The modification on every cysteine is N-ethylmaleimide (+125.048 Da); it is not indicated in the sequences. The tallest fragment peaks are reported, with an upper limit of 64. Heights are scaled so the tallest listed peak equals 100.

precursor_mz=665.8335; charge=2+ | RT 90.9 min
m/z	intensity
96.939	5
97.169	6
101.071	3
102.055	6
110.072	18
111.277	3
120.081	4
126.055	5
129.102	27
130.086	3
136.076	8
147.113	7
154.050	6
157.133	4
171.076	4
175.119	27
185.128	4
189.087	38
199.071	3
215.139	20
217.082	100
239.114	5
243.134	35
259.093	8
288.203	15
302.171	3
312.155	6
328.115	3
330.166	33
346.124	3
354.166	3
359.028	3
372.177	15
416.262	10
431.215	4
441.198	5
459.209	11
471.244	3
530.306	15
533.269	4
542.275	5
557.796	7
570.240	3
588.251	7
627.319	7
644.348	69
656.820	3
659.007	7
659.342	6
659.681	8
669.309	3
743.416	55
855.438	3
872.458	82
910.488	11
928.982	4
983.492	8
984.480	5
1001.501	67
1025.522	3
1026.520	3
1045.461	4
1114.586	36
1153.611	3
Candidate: SELEEVNNQLR
Chance of being right: 0.99
Lower-ranked matches: -
Elemental formula: C54H91N17O22; Monoisotopic mass: 1329.6525 Da; Bond coverage: 9 of 10; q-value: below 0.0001; Neutral mass: 1329.652 Da
Matched peaks: 217.082: b2, 872.458: y7, 644.348: y5, 1001.501: y8, 743.416: y6, 189.087: a2, 1114.586: y9, 243.134: EL internal, 330.166: b3, 175.119: y1, 215.139: EL-CO internal, 530.306: y4, 288.203: y2, 372.177: ELE internal, 459.209: b4, 416.262: y3, 983.492: y8-H2O, 259.093: EE internal, 557.796: y9²⁺, 627.319: y5-NH3, 588.251: b5, 102.055: imm. E, 312.155: b3-H2O, 441.198: b4-H2O, 984.480: y8-NH3, 431.215: a4, 855.438: y7-NH3, 199.071: b2-H2O, 354.166: ELE-H2O internal, 669.309: b6-H2O, 302.171: a3, 570.240: b5-H2O, 471.244: LEEV internal, 101.071: imm. Q

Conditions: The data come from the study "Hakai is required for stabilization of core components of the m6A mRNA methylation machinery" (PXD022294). The biological source of the sample is Drosophila melanogaster. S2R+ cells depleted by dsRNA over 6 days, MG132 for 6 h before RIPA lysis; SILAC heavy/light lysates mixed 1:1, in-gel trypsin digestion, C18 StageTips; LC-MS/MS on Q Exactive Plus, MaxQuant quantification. Cleaved with trypsin. Precursors were fragmented using HCD; instrument: Q Exactive Plus.